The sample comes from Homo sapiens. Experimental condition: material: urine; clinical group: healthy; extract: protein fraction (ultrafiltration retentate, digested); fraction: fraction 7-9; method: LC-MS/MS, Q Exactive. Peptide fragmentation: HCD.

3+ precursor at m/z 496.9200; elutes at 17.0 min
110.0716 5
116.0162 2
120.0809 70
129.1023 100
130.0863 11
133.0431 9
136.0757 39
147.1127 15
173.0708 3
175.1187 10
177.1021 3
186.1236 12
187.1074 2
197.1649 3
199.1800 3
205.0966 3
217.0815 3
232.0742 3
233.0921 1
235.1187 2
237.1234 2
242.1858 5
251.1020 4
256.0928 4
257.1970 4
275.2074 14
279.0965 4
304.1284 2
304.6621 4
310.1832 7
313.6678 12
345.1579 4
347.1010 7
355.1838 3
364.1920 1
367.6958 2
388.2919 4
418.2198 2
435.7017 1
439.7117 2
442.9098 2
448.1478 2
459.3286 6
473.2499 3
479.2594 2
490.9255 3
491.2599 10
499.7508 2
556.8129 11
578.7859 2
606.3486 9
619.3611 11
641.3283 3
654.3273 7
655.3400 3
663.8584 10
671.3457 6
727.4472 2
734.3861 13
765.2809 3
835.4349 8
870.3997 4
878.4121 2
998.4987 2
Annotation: 147.1127 = y(1) +K, 275.2074 = y(2) +K, 388.2919 = y(3) +I, 459.3286 = y(4) +A, 619.3611 = y(5) +C(+57.02), 310.1832 = y(5)++, 734.3861 = y(6) +D, 367.6958 = y(6)++, 835.4349 = y(7) +T, 418.2198 = y(7)++, 998.4987 = y(8) +Y, 499.7508 = y(8)++, 578.7859 = y(10)++ +GT, 671.3457 = y(12)++ +GK, 205.0966 = b(2) +FG, 491.2599 = b(5) +KGT, 654.3273 = b(6) +Y, 870.3997 = b(8) +TD, 435.7017 = b(8)++, 129.1023 = y(1)-H2O, 130.0863 = y(1)-NH3, 257.1970 = y(2)-H2O, 473.2499 = b(5)-H2O, 177.1021 = a(2), 186.1236 = GK internal, 217.0815 = TD internal, 232.0742 = C(+57.02)A internal, 242.1858 = IK internal, 345.1579 = C(+57.02)AI internal, 347.1010 = DC(+57.02)A internal, 448.1478 = TDC(+57.02)A internal, 120.0809 = Imm-F, 133.0431 = Imm-C(cam), 136.0757 = Imm-Y
Best match: FGKGTYTDC(+57.02)AIKK (near certain, 99%)
PTMs: carbamidomethylation on C9
Mass error: -4.1 ppm
Matched intensity: 77%
Bonds covered: 11 of 12
Source protein: Collagen alpha-1(VI) chain (COL6A1, P12109)
Organism: Homo sapiens
Neutral mass: 1487.738 Da
Residues the ladder does not order: G4-T5